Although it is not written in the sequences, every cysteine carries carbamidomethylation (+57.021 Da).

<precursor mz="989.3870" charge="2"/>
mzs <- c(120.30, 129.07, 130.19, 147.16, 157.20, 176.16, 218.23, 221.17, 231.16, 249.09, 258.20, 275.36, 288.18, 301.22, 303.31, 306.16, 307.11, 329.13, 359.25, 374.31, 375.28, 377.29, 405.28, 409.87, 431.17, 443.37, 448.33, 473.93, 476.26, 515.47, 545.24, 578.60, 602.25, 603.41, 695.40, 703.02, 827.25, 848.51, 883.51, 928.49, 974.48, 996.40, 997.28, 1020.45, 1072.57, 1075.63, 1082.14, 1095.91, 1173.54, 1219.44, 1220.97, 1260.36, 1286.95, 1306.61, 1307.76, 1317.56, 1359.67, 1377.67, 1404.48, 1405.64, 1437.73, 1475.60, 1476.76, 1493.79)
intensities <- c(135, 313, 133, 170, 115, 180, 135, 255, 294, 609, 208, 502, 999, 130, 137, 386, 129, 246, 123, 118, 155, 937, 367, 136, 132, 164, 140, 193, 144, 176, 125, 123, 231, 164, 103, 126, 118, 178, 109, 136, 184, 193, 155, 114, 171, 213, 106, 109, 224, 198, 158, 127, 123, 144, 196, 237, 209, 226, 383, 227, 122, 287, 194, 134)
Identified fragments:
129.07  y1-H2O
147.16  y1
218.23  y2
221.17  a2
231.16  b2-H2O
249.09  b2
258.20  y3-NH3
275.36  y3
288.18  b3-H2O
306.16  b3
374.31  y4
377.29  a4
405.28  b4
443.37  y5-H3PO4
448.33  a5
476.26  b5
545.24  b6-H2O
602.25  b7-H2O
703.02  y15-H3PO4++
827.25  y8-H3PO4
928.49  y9-H3PO4
1072.57  y11-H3PO4
1173.54  y12-H3PO4
1317.56  y14-H3PO4
1404.48  y15-H3PO4
1405.64  y15-H3PO4 iso1
1437.73  b15
1475.60  y16-H3PO4
1476.76  y16-H3PO4 iso1
Best hit: FTGVASGSTGSTGS[+79.9663]CS[+79.9663]VGAK
Chance of being right: 0.30
Alternatives: FTGVASGSTGS[+79.9663]TGSCS[+79.9663]VGAK (prob. 0.30); FTGVASGSTGST[+79.9663]GSCS[+79.9663]VGAK (prob. 0.25)

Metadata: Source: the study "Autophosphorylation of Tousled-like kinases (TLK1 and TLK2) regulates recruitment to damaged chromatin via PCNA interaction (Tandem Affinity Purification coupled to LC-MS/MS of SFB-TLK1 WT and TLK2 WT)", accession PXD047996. The sample is from Homo sapiens. Sample conditions: strain: HEK293T; material: cell lysate, soluble fraction; genotype: overexpression of SFB-tagged TLK1 wild type; treatment: bait SFB-TLK1; time: 24 hours after transfection; medium: DMEM with 10% fetal bovine serum; extract: tandem affinity purification (streptavidin, S-protein). The mass spectrometer used for acquisition was Orbitrap Fusion. Fragments were measured at unit resolution, so match them within 0.5 m/z.